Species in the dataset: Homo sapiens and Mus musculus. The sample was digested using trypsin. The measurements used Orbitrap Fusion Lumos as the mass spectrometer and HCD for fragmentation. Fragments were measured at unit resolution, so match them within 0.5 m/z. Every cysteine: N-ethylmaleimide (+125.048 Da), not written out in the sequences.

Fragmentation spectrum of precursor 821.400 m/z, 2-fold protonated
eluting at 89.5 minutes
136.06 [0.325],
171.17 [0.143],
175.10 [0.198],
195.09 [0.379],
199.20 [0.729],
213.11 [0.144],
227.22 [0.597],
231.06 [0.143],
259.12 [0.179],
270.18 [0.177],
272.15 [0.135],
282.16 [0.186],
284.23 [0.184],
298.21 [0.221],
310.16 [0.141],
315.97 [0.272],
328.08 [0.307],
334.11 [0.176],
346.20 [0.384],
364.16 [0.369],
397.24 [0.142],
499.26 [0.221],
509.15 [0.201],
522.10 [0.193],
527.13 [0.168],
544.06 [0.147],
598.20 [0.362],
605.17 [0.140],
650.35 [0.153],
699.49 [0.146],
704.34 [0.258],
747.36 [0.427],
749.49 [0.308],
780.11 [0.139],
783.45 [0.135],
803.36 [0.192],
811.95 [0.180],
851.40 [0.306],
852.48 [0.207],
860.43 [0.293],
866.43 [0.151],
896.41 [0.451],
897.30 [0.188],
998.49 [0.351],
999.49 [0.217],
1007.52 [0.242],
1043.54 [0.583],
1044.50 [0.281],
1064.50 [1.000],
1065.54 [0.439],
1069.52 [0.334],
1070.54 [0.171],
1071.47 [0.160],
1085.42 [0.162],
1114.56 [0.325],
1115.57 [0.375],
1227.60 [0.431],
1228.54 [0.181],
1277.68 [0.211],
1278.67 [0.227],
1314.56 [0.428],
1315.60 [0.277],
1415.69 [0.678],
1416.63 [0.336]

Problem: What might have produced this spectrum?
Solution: LLTSYGFIQCSER, near certain

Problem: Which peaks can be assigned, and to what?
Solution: 136.06 = immonium Y; 175.10 = y1; 199.20 = a2; 227.22 = b2; 310.16 = b3-H2O; 397.24 = b4-H2O; 699.49 = y11-H2O 2+; 747.36 = y5; 860.43 = y6; 1007.52 = y7; 1064.50 = y8; 1065.54 = y8 isotope; 1227.60 = y9; 1228.54 = y9 isotope; 1314.56 = y10; 1315.60 = y10 isotope; 1415.69 = y11; 1416.63 = y11 isotope

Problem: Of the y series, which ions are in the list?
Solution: y1, y5, y6, y7, y8, y9, y10 and y11.

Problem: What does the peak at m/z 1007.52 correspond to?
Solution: The peak at m/z 1007.52 belongs to y7, i.e. the last 7 residues (FIQCSER), charge 1+.

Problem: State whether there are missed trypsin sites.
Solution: The peptide contains none.